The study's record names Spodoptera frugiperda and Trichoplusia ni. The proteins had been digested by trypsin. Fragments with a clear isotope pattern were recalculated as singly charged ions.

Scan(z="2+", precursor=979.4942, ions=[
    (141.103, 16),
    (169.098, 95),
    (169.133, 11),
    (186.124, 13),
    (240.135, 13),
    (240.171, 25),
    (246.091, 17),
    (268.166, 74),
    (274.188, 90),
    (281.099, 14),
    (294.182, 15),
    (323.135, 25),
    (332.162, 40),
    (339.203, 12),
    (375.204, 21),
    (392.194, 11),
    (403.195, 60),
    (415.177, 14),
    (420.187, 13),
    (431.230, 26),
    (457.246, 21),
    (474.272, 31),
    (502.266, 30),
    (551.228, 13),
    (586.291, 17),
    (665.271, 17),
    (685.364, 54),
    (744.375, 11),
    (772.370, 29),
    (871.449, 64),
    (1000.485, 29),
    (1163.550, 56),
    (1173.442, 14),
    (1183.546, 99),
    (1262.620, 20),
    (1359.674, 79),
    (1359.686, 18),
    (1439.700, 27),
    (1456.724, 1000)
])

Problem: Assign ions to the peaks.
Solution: 274.188 y2+, 685.364 y6+, 871.449 y7+, 1000.485 y8+, 1163.550 y9+, 1262.620 y10+, 1359.674 y11+, 1456.724 y12+, 332.162 b3+, 403.195 b4+, 502.266 b5+, 1439.700 y12-NH3+, 375.204 a4+, 474.272 a5+, 141.103 internal AP-CO, 169.098 internal AP, 240.135 internal APA, 268.166 internal PAV, 294.182 internal VPP, 339.203 internal APAV, 457.246 internal PPVY, 586.291 internal PPVYE, 772.370 internal PPVYEW

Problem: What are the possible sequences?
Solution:
- YAPAVPPVYEWPQADVR	near certain, 99%

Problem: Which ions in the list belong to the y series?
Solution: y2, y6, y7, y8, y9, y10, y11 and y12.

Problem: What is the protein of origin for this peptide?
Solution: Malic enzyme (LOC113492630, A0A7E5VCH9, Trichoplusia ni), residues 611 to 627.